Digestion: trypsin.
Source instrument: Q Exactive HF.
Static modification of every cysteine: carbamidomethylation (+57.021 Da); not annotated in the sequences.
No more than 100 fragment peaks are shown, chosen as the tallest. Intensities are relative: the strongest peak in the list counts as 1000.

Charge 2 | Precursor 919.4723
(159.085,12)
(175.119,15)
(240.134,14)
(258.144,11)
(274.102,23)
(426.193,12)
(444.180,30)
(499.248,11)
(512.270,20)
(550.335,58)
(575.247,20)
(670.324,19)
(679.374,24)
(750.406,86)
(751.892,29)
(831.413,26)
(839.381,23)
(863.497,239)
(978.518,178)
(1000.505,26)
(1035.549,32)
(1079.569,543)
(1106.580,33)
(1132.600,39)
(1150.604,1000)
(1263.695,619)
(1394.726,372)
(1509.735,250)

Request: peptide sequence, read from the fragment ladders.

The neutral mass of the precursor (m/z 919.4723, 2+) is 1836.930 Da.

Series: y; read from: C-terminus; start: water plus a proton (19.018):
y1 175.119: +156.101 = R
y 550.335: +375.216 = a stretch of undetermined residues
y 679.374: +129.039 = E
y 750.406: +71.032 = A
y 863.497: +113.091 = L/I
y 978.518: +115.021 = D
y 1079.569: +101.051 = T
y 1150.604: +71.035 = A
y 1263.695: +113.091 = L/I
y 1394.726: +131.031 = M
y 1509.735: +115.009 = D
Beyond the last y ion, up to the whole peptide (MH+): 328.20 = a stretch of undetermined residues

b series, read from the N-terminus, beginning at a proton (1.007):
b 258.144: +257.137 = perhaps E + K, or R + T (order unknown)
b 575.247: +317.103 = perhaps M + W (order unknown)

Joining the ladders at b 258.144 and y 1509.735: 71.07 = A

These singly charged ions give only part of the sequence: [gap 257.137]ADMLATDLAE[gap 375.216]R. L is written for L/I.

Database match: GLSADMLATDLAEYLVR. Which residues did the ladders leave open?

GLS weighs 257.138, for the gap of 257.137.
YLV weighs 375.216, for the gap of 375.216.
The peptide's calculated mass is 1836.929 Da.

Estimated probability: 99%
Fragment assignments: 175.12 = y1; 550.34 = y4; 679.37 = y5; 750.41 = y6; 863.50 = y7; 978.52 = y8; 1079.57 = y9; 1150.60 = y10; 1263.70 = y11; 1394.73 = y12; 1509.74 = y13; 258.14 = b3; 575.25 = b6; 1132.60 = y10-H2O; 240.13 = b3-H2O; 426.19 = b5-H2O; 670.32 = b7-H2O; 274.10 = internal SAD